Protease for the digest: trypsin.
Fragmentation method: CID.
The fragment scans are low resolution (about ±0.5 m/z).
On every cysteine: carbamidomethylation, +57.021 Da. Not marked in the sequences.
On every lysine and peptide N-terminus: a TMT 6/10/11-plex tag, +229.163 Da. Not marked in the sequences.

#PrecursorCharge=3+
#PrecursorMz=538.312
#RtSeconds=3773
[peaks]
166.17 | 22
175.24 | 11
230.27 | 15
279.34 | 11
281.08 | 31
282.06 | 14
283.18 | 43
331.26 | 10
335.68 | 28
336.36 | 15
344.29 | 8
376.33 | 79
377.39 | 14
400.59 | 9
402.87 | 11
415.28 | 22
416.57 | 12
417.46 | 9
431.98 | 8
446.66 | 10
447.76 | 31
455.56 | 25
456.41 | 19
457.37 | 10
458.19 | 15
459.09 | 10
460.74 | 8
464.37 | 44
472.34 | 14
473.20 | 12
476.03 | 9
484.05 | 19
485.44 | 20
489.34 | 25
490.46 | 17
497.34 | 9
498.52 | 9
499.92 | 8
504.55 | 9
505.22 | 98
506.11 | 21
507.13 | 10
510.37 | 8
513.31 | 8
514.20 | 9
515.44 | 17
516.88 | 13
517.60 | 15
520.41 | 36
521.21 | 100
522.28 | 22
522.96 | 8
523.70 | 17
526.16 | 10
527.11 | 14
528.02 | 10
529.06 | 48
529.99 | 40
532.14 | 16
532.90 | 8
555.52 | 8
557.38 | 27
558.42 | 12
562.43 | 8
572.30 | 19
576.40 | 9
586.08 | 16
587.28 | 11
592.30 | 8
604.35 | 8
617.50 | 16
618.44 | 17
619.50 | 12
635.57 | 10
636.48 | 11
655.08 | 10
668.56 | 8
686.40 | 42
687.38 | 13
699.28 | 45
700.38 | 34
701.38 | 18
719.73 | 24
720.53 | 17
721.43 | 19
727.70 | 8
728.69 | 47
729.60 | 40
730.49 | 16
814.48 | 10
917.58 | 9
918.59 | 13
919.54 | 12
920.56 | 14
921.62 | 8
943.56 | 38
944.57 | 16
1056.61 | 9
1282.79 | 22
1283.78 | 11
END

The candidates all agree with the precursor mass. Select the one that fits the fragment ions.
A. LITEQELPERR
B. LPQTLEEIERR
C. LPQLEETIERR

Pick A, LITEQELPERR. Matched b and y ions stand at 19 for A, 13 for B and 10 for C.

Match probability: 0.99
Annotation: y1 at 175.24, y2 at 331.26, y2 2+ at 166.17, y5 2+ at 335.68, y7 2+ at 464.37, b4 at 686.40, b5 at 814.48, b6 at 943.56, b6 2+ at 472.34, b9 at 1282.79, y4 2+ or b3 2+ at 279.34, b7 2+ or y8 2+ at 529.06, y4 or b3 at 557.38, y8 or b7 at 1056.61, b4 iso1 at 687.38, b6 iso1 at 944.57, b9 iso1 at 1283.78